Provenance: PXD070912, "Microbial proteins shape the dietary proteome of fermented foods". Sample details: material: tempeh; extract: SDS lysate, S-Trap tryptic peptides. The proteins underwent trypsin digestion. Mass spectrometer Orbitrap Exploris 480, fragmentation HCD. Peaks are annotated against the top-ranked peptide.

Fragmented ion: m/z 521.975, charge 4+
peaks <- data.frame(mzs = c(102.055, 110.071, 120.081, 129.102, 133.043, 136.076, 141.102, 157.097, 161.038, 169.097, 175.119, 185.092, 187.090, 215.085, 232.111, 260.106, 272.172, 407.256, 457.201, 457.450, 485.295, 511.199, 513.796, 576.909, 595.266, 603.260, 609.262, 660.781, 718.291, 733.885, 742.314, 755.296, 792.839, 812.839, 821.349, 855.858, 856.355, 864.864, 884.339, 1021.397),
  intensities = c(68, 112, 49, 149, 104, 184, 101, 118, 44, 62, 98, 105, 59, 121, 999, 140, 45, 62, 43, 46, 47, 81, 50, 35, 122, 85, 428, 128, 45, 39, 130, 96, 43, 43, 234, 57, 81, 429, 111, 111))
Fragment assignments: y1 175.12, y4 595.27, y5 755.30, y6 884.34, y7 1021.40, y7++ 511.20, y10++ 660.78, y11++ 742.31, y12++ 792.84, y13++ 821.35, y14++ 864.86, y14+++ 576.91, y15+++ 609.26, y15++++ 457.20, b2 260.11, y13-NH3++ 812.84, y14-H2O++ 855.86, y14-NH3++ 856.36, a1 133.04, a2 232.11, int PS-CO 157.10, int PS 185.09, E immonium 102.06, H immonium 110.07, Y immonium 136.08, y15++++ isotope 457.45
Likeliest peptide: C[Carbamidomethyl]VPSGTYGNKHEC[Carbamidomethyl]PC[Carbamidomethyl]YR
Assignment confidence: 99%
Also possible: none found
PTMs: carbamidomethylation on C1, carbamidomethylation on C13 and carbamidomethylation on C15
Elemental formula: C86H129N27O28S3
Theoretical neutral mass: 2083.8663 Da
Share of listed intensity explained: 81%
Neutral mass: 2083.871 Da
Order not shown by the fragments: C1-V2, G8-K10, P14-Y16